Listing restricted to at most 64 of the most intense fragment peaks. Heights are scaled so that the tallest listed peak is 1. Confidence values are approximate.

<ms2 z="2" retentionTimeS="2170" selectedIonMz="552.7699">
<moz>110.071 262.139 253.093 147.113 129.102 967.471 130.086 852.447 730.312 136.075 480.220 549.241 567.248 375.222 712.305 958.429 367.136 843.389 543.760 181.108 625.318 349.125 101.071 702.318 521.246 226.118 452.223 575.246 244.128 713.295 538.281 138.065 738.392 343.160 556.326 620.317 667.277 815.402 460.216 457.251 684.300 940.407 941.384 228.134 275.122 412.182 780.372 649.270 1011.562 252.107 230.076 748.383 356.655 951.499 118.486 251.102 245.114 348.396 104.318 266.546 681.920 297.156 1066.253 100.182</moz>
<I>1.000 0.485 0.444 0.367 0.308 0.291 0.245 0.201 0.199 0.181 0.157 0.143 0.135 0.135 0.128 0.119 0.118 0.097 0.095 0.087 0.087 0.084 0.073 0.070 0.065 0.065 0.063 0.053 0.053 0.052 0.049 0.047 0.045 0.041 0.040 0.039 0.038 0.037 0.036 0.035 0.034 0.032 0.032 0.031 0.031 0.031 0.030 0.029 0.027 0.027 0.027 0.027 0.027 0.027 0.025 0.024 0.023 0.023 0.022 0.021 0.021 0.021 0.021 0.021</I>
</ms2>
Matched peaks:
| m/z | ion |
|---|---|
| 110.071 | Imm-H |
| 129.102 | y_1-18 |
| 130.086 | y_1-17 |
| 136.075 | Imm-Y |
| 147.113 | y_1 |
| 228.134 | int. NL |
| 230.076 | int. DN |
| 244.128 | y_2-18 |
| 245.114 | y_2-17 |
| 251.102 | int. SY |
| 253.093 | b_2 |
| 262.139 | y_2 |
| 275.122 | b_5-18(2+) |
| 343.160 | int. DNL |
| 349.125 | b_3-18 |
| 356.655 | b_6-18(2+) |
| 367.136 | b_3 |
| 375.222 | y_3 |
| 452.223 | a_4 |
| 480.220 | b_4 |
| 538.281 | y_4 |
| 543.760 | p-18(2+) |
| 549.241 | b_5-18 |
| 567.248 | b_5 |
| 625.318 | y_5 |
| 702.318 | a_6 |
| 712.305 | b_6-18 |
| 713.295 | b_6-17 |
| 730.312 | b_6 |
| 738.392 | y_6 |
| 815.402 | a_7 |
| 843.389 | b_7 |
| 852.447 | y_7 |
| 940.407 | b_8-18 |
| 958.429 | b_8 |
| 967.471 | y_8 |
What it could be:
  HDNLSYLDK - confident
Molecular formula: C48H73N13O17
Calculated mass: 1103.5247 Da
Precursor mass error: +0.5 ppm
Matched intensity: 85%
Organism: Marchantia polymorpha
Order not shown by the fragments: none

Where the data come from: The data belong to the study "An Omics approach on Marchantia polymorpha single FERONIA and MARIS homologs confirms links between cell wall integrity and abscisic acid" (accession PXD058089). In terms of species, the sample is from Marchantia polymorpha. The sample: run type: fraction series; material: thallus with rhizoids; pooled conditions: Tak-1, Tak-2, Mpfer-1, Mpmri-1; extract: strong cation exchange fractionation; fraction: SCX fraction 8. Enzyme used for proteolysis: trypsin. The fragmentation method was HCD, and the measurements were made on Q Exactive Plus.